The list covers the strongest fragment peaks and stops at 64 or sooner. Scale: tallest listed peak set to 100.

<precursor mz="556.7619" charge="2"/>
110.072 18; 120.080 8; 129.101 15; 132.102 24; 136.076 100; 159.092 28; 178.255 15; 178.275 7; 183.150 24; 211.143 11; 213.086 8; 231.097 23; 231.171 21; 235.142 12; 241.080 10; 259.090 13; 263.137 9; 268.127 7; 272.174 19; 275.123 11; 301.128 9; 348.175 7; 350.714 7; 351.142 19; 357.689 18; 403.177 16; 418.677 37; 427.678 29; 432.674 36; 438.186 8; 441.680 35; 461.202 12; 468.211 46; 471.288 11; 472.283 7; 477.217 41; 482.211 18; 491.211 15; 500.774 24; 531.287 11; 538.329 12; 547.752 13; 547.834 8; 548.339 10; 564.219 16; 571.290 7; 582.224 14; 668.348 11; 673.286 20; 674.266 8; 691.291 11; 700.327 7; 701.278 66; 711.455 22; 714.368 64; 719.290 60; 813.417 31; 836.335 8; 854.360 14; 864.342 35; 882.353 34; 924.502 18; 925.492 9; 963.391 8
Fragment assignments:
ion	m/z
y1 +L	132.102
y2 +V	231.171
y4 +HY	531.287
y5 +H	668.348
b2 +EE	259.090
b4 +WH	582.224
b5 +H	719.290
b6 +Y	882.353
b6²⁺	441.680
b7²⁺ +V	491.211
b2-H2O	241.080
b4-H2O	564.219
b5-H2O	701.278
b5-H2O²⁺	351.142
b6-H2O	864.342
b6-H2O²⁺	432.674
b7-H2O²⁺	482.211
a2	231.097
a5	691.291
a6	854.360
precursor-H2O²⁺	547.752
internal YV-CO	235.142
internal YV	263.137
internal HH	275.123
internal HY	301.128
internal HHY	438.186
internal WHH	461.202
imm H	110.072
imm Y	136.076
imm W	159.092
Top candidate: EEWHHYVL
Confidence: 0.99
Competing matches: none in contention
Mods: none
Chemical formula: C53H69N13O14
Theoretical neutral mass: 1111.5087 Da
Backbone bonds with an ion: 6 of 7
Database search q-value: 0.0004
Taxon: Homo sapiens
Order not fixed by the main ion series: none

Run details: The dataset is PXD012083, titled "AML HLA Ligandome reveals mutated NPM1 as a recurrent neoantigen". The sample comes from Homo sapiens. Sample conditions: clinical group: acute myeloid leukemia; extract: HLA-bound peptides (immunoprecipitation). The peptides under study were measured in the absence of a protease digestion step. Fragmentation type: HCD.